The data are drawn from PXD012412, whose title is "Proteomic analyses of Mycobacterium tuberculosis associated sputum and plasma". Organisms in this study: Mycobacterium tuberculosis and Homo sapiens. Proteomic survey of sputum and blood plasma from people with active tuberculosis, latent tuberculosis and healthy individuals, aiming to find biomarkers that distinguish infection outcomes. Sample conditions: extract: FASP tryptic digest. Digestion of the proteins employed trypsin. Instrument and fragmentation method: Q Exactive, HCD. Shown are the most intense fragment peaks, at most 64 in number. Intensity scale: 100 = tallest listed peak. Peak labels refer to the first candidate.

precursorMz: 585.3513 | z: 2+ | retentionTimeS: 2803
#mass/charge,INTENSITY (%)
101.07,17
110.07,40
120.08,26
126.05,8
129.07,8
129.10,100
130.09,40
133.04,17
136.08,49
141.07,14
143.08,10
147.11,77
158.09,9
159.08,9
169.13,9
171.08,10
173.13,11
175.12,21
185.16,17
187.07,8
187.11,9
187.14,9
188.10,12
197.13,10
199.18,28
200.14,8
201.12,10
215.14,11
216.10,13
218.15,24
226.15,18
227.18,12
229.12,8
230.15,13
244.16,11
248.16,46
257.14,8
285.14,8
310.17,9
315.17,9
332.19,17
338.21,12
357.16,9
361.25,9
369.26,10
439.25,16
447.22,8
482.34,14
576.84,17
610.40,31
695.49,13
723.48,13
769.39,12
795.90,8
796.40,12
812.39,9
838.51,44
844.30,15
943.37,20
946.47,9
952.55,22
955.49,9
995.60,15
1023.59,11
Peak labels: 101.07: Imm-Q | 129.10: y1-H2O | 130.09: y1-NH3 | 147.11: y1 | 200.14: y2-H2O | 201.12: y2-NH3 | 218.15: y2 | 315.17: y3-NH3 | 332.19: y3 | 369.26: b3 | 447.22: y4 | 482.34: b4 | 576.84: precursor-NH3²⁺ | 610.40: b5 | 695.49: a6 | 723.48: b6 | 838.51: b7 | 952.55: b8 | 995.60: a9 | 1023.59: b9
Putative peptide: RLVLQIDNAK
Probability correct: 99%
Other contenders: none close
Mods: none | Chemical formula: C51H92N16O15 | Error: -4.1 ppm | Explained intensity: 44% | Cleavages seen: 7 of 9 | Protein match: Keratin, type I cuticular Ha6 (KRT36, O76013) | Protein positions: 163-172 | Species: Homo sapiens | Measured neutral mass: 1168.688 Da